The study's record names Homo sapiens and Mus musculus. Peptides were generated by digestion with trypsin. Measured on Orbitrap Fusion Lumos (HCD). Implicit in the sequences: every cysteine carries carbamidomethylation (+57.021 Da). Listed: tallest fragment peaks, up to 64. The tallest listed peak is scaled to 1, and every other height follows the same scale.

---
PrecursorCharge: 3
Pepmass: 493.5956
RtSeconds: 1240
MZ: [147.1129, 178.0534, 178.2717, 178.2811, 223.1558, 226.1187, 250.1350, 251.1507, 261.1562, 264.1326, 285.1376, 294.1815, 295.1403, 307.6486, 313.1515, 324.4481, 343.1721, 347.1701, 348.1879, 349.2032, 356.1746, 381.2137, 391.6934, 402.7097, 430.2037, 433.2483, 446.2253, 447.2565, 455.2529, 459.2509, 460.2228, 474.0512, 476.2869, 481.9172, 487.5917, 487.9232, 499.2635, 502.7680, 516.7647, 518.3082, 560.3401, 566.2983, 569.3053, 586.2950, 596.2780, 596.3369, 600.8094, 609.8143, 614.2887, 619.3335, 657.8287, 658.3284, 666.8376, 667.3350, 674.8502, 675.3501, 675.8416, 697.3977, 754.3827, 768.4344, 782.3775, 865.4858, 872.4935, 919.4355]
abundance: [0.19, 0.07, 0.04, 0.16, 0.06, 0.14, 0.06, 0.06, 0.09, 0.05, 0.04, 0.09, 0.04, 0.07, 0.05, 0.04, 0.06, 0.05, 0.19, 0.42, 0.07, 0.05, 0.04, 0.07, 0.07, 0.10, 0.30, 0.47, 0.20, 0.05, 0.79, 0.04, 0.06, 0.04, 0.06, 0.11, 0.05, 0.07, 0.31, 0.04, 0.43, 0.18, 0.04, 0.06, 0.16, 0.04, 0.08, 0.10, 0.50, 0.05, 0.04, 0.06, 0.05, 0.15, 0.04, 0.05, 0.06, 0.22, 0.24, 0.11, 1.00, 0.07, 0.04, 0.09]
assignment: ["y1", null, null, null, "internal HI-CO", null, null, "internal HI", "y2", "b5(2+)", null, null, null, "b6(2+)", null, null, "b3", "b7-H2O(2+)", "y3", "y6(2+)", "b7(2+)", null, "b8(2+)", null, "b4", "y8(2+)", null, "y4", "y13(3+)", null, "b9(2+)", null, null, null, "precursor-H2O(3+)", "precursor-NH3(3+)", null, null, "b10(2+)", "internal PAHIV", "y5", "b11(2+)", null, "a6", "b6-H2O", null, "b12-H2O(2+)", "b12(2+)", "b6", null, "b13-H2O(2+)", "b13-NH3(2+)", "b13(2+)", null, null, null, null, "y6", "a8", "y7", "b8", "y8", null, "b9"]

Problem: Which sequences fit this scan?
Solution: DARSPSPAHIVSNK, probability 99%